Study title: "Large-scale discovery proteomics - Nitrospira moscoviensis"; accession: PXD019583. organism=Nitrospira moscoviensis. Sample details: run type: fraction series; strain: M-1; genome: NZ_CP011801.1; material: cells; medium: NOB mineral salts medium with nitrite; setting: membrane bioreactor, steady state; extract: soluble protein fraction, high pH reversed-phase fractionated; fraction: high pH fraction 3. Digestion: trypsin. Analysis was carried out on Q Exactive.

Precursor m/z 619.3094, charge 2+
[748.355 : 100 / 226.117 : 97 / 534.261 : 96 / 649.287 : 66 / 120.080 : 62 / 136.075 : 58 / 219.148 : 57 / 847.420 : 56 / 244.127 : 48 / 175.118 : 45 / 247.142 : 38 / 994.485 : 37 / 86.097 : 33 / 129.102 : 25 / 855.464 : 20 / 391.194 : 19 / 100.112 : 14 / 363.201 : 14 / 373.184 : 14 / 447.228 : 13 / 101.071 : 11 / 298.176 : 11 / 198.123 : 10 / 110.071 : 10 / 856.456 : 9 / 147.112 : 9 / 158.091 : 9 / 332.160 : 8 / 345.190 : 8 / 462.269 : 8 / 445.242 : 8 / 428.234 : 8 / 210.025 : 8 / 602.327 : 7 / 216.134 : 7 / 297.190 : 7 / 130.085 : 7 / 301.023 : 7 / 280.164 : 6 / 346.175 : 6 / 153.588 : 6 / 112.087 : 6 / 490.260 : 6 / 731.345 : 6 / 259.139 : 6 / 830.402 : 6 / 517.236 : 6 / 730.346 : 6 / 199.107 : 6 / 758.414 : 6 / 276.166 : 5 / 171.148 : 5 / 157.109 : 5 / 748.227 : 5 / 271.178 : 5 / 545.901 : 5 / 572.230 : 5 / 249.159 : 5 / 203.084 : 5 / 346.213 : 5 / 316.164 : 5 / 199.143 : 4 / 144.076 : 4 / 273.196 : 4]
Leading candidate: GSVFVVDSGNTR - firm, 99%
Calculated monoisotopic mass: 1236.6099 Da; Precursor error: -4.5 ppm; Share of listed intensity explained: 70%; Backbone bonds with an ion: 8 of 11; Protein: Putative NHL repeat protein (NITMOv2_1342, A0A0K2G9Z7); Protein positions: 945-956; Neutral mass: 1236.604 Da; Stretches of unproven order: G1-V3, G9-N10
Peak assignments: 748.355 y7, 226.117 b3-18, 534.261 y5, 649.287 y6, 120.080 F immonium, 219.148 int VF-28, 847.420 y8, 244.127 b3, 175.118 y1, 247.142 int VF, 994.485 y9, 391.194 b4, 363.201 a4, 373.184 b4-18, 447.228 y4, 158.091 y1-17, 462.269 a5, 216.134 a3, 112.087 R-17 immonium, 490.260 b5, 259.139 y2-17, 830.402 b9-18, 517.236 y5-17, 730.346 y7-18, 276.166 y2, 171.148 int VV-28, 157.109 y1-18, 346.213 int VFV, 199.143 int VV